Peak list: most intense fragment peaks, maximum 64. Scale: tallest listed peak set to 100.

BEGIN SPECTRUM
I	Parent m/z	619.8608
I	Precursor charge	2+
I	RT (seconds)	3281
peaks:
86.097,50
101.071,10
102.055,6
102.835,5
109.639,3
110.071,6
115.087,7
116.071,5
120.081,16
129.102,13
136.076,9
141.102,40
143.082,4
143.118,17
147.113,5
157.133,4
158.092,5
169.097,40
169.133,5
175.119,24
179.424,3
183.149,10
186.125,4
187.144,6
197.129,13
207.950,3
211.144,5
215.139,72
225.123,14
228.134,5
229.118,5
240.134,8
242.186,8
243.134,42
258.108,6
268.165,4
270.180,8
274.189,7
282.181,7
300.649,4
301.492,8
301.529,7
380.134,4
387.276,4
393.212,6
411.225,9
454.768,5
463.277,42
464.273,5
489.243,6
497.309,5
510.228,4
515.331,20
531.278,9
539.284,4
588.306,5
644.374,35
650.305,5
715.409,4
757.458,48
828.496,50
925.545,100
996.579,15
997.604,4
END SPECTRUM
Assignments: 175.119 y1, 274.189 y2, 387.276 y3, 515.331 y4, 644.374 y5, 757.458 y6, 828.496 y7, 925.545 y8, 463.277 y8++, 996.579 y9, 243.134 b2, 411.225 b4, 158.092 y1-NH3, 454.768 y8-NH3++, 225.123 b2-H2O, 393.212 b4-H2O, 102.055 a1, 215.139 a2, 141.102 AP-CO internal, 169.097 AP internal, 240.134 APA internal, 258.108 EQ internal, 282.181 LAP internal, 539.284 PALEQ internal, 86.097 L/I immonium, 101.071 Q immonium
Peptide matches:
1) ELAPALEQLVR (0.99)
Modifications: none
Share of listed intensity explained: 73%
Cleavages seen: 9 of 10
Observed mass: 1237.707 Da
Order not fixed by the main ion series: E1-L2

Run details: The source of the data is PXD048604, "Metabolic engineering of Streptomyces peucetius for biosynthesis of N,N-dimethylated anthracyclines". Species sampled: Streptomyces peucetius subsp. caesius. Biomass lysed in SDS buffer, chloroform-methanol precipitation, RapiGest, DTT/iodoacetamide, trypsin digestion, StageTip C18 desalting; nanoLC (HSS T3 C18) on Q Exactive HF, positive DDA, MaxQuant LFQ. Digestion enzyme: trypsin. The spectra come from Q Exactive HF, and fragmentation was by HCD.